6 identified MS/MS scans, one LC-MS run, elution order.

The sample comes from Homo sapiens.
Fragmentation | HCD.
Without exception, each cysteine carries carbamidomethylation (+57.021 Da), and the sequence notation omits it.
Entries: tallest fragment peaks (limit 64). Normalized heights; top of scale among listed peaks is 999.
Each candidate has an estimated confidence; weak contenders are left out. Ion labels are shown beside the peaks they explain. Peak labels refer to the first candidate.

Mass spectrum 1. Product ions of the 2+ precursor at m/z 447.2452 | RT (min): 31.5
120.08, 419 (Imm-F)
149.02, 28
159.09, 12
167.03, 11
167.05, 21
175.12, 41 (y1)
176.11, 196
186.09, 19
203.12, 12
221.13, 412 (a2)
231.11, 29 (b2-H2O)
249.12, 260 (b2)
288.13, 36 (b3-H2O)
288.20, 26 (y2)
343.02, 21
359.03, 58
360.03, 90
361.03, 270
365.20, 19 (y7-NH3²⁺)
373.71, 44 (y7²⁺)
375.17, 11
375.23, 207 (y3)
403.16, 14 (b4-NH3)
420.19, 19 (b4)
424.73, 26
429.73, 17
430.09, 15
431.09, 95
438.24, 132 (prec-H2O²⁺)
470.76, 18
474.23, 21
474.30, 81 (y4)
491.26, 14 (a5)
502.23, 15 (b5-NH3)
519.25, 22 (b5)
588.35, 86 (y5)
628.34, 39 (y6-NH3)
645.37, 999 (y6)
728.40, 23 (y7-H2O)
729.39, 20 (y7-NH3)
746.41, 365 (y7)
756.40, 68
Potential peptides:
  FTGNVSIR - 99%
Elemental formula: C39H64N12O12; Precursor error: -0.9 ppm; Observed mass: 892.476 Da

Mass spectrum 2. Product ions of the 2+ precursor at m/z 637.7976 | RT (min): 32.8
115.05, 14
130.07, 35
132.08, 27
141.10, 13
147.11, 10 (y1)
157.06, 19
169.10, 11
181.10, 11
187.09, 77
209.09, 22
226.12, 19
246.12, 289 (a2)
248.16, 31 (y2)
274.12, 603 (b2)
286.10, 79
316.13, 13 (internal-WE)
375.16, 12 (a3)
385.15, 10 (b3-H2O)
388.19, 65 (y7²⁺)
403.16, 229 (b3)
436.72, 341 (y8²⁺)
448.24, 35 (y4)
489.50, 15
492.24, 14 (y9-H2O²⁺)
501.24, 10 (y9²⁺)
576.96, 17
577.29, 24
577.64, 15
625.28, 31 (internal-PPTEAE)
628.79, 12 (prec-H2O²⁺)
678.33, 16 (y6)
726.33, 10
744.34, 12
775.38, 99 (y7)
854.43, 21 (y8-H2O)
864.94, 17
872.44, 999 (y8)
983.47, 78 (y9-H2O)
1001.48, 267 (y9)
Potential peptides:
  SWEPPTEAETK - 99%
Elemental formula: C56H83N13O21; Precursor error: -1.6 ppm; Observed mass: 1273.581 Da

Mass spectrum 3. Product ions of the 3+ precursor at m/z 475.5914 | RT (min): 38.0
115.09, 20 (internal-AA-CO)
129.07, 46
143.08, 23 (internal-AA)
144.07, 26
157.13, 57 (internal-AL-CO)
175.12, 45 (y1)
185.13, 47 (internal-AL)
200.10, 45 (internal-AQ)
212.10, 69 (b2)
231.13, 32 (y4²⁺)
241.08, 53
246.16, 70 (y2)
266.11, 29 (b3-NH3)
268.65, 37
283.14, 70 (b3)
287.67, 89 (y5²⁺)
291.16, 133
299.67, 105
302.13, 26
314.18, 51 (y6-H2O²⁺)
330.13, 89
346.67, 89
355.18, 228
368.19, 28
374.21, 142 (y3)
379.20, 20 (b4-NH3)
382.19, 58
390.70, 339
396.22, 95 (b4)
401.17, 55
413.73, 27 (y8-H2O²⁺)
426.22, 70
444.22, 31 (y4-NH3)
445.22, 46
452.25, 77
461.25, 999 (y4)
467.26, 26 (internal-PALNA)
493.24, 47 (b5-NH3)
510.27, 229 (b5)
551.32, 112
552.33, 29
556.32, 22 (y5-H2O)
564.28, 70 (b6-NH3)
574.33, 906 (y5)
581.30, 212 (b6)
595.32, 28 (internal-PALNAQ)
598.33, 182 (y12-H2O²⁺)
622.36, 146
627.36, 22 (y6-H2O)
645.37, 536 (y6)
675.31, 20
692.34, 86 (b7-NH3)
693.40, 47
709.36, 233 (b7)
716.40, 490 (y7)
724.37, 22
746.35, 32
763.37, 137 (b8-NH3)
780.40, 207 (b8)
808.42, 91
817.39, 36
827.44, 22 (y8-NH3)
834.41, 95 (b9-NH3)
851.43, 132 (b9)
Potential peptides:
  NPALNAQAALSQAR - 99%
Elemental formula: C59H101N21O20; Precursor error: -0.6 ppm; Observed mass: 1423.752 Da

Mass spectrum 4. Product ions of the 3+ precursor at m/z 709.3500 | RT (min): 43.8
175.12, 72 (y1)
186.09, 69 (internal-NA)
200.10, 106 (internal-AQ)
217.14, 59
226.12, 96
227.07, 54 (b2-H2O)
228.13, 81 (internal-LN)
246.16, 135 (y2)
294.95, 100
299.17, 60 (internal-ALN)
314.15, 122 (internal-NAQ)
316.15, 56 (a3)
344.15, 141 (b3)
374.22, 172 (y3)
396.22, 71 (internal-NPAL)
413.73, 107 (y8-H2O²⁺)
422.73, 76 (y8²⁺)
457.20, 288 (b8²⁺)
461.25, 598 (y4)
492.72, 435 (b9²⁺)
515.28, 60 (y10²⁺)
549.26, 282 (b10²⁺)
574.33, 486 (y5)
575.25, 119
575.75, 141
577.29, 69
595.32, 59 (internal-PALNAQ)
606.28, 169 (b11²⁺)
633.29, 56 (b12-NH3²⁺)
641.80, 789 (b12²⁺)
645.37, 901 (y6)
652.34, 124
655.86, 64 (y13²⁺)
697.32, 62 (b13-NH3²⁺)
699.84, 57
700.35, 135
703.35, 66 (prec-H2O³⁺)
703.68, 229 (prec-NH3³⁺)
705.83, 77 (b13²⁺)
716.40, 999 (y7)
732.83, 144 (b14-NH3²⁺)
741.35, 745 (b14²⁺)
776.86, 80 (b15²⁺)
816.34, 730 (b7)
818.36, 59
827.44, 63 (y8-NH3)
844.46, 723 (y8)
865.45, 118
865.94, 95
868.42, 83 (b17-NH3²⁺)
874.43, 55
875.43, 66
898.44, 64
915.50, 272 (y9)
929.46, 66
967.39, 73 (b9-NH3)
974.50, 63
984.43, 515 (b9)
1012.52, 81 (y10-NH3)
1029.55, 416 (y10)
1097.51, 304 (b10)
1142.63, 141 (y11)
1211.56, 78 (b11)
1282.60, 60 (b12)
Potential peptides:
  (+42.01)-SDVDKDNPALNAQAALSQAR - 99%
Elemental formula: C87H144N28O34; Precursor error: -5.5 ppm; Observed mass: 2125.028 Da

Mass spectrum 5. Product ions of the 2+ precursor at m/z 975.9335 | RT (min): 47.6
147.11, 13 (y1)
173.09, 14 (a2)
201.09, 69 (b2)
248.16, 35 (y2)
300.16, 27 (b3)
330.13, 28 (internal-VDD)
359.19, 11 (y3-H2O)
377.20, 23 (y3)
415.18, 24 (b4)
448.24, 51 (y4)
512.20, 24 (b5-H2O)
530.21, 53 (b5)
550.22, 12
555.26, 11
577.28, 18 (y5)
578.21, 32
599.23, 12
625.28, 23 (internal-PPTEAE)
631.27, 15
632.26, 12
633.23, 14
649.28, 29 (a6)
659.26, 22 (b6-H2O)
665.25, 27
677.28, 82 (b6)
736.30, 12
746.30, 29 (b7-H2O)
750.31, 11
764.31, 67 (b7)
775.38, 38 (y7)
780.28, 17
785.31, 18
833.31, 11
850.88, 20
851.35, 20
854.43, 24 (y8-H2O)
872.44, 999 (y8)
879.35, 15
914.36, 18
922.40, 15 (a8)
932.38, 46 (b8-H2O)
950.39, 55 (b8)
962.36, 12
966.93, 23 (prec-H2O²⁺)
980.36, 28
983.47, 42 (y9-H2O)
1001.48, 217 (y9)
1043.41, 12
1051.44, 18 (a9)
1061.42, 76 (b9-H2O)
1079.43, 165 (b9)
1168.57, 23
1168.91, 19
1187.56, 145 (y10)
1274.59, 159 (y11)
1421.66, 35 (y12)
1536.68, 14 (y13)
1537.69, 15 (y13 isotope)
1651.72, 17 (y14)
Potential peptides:
  AEVDDFSWEPPTEAETK - 99%
Elemental formula: C86H123N19O33; Precursor error: -0.3 ppm; Observed mass: 1949.852 Da

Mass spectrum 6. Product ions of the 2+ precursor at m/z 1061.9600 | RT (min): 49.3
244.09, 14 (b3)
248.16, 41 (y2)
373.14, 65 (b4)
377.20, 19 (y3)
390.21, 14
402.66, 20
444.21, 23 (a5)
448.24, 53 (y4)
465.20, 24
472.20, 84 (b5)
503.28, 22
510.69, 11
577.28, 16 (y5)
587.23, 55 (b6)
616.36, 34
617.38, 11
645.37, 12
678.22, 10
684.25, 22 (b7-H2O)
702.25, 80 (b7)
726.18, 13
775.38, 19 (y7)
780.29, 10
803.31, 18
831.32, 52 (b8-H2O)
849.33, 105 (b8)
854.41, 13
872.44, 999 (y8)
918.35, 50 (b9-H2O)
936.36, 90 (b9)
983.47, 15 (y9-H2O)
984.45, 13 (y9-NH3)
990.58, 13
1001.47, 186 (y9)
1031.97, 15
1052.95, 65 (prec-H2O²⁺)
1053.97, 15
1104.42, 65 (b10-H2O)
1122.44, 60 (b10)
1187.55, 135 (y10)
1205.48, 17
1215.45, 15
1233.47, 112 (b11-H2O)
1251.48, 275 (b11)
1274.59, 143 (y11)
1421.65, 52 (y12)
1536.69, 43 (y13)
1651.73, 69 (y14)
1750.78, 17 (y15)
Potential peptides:
  N(+0.98)GAEVDDFSWEPPTEAETK - 99%
Elemental formula: C92H131N21O37; Precursor error: +1.9 ppm; Observed mass: 2121.905 Da